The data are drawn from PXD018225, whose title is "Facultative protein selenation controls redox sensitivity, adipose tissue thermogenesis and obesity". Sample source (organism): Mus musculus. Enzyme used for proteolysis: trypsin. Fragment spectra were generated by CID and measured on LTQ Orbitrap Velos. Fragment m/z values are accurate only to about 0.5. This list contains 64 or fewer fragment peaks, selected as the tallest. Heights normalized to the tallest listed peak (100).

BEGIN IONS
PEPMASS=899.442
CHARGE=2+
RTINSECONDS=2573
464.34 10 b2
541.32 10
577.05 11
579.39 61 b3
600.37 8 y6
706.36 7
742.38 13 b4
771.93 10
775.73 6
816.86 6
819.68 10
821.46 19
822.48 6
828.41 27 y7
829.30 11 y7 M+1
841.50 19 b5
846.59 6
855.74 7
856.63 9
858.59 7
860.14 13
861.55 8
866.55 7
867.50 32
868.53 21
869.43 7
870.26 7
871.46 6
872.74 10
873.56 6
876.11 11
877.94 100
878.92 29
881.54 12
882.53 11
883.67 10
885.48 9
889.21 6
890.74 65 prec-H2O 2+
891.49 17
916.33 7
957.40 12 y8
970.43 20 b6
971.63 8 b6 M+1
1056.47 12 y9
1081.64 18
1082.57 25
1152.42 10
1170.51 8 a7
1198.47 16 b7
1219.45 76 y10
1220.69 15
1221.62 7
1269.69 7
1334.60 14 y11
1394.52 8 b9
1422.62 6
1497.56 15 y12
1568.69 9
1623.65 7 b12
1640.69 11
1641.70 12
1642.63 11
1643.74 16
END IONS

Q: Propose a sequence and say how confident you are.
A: [TMT6plex]-AYDYVEC[Nethylmaleimide]PVTGAR, 99%

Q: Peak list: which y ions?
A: y6, y7, y8, y9, y10, y11 and y12.